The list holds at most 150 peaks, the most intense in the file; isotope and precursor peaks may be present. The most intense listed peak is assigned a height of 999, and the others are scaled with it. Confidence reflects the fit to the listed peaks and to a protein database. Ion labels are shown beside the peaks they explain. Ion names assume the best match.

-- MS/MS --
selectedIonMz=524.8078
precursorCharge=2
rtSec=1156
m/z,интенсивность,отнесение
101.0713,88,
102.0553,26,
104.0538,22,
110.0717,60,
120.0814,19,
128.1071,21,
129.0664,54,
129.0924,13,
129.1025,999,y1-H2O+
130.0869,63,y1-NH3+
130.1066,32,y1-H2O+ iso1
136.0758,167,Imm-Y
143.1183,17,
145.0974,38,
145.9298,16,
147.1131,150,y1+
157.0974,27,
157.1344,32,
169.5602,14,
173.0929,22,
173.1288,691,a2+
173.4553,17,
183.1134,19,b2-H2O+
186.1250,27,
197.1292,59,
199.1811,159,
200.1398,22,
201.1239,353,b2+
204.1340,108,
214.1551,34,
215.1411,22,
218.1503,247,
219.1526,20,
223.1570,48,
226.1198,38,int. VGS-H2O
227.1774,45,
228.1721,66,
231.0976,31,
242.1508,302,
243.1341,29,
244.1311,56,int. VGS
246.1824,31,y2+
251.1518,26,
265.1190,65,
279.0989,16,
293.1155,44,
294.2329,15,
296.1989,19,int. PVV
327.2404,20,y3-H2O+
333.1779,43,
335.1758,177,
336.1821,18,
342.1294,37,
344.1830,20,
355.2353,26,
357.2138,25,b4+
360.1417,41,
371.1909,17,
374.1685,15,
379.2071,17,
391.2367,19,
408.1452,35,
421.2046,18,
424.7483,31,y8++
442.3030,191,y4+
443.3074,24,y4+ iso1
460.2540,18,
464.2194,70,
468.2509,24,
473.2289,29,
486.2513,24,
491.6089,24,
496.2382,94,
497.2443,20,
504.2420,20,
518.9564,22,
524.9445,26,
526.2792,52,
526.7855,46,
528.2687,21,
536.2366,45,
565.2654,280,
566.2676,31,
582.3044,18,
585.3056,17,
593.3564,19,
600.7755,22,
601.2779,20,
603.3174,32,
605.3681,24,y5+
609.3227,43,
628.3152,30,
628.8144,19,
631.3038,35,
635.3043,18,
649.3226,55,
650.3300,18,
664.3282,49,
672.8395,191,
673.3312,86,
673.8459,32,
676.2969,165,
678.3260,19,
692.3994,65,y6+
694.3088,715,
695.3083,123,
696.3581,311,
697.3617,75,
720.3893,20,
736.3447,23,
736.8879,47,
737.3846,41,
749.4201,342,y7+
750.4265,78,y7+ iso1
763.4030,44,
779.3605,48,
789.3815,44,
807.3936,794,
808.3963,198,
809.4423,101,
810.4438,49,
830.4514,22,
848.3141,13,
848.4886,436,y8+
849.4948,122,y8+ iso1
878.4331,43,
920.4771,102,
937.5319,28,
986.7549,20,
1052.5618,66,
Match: TVVGSYPVVK
P(correct): 99%
Mods: none; Error: +4.4 ppm; Explained intensity: 36%; Cleavages seen: 7 of 9; Species: Methanococcus maripaludis; Precursor neutral mass: 1047.601 Da
Likely also present: VKYEDKISLYDAK [z=3] - y2+ 218.1503, b2+ 228.1721, y3+ 333.1779, b3+ 391.2367, y4+ 496.2382, y5+ 609.3227, b5+ 635.3043, y6+ 696.3581, b6+ 763.4030, y7+ 809.4423, y8+ 937.5319, y9+ 1052.5618

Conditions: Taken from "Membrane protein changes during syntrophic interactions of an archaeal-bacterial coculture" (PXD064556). Organisms in this study: Nitratidesulfovibrio vulgaris str. Hildenborough and Methanococcus maripaludis S2. The sample was digested using trypsin. The fragmentation method was HCD, and the measurements were made on Orbitrap Exploris 480.